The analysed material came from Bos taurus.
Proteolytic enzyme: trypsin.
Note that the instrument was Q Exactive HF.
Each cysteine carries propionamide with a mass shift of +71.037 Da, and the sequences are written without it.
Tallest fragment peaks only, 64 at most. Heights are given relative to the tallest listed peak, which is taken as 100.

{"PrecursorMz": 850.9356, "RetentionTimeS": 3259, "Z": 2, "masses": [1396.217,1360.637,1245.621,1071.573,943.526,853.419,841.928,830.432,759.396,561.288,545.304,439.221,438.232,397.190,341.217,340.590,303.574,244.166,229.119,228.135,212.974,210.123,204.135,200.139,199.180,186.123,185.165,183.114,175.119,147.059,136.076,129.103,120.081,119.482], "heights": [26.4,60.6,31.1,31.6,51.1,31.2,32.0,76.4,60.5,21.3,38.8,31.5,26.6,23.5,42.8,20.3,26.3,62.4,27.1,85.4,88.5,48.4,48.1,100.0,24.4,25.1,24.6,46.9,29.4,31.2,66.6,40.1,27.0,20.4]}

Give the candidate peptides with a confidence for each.
QVIDCQLADVNNIGK
Match confidence: 99%

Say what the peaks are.
- 204.135: y2
- 545.304: y5
- 759.396: y7
- 830.432: y8
- 943.526: y9
- 1071.573: y10
- 1245.621: y11
- 1360.637: y12
- 228.135: b2
- 341.217: b3
- 129.103: y1-H2O
- 186.123: y2-H2O
- 210.123: b2-H2O
- 438.232: b4-H2O
- 439.221: b4-NH3
- 853.419: b7-H2O
- 200.139: a2
- 841.928: parent-H2O²⁺
- 229.119: internal ID

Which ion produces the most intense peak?
You are looking at a2 at m/z 200.139, which corresponds to the first 2 residues (QV), charge 1+, minus CO.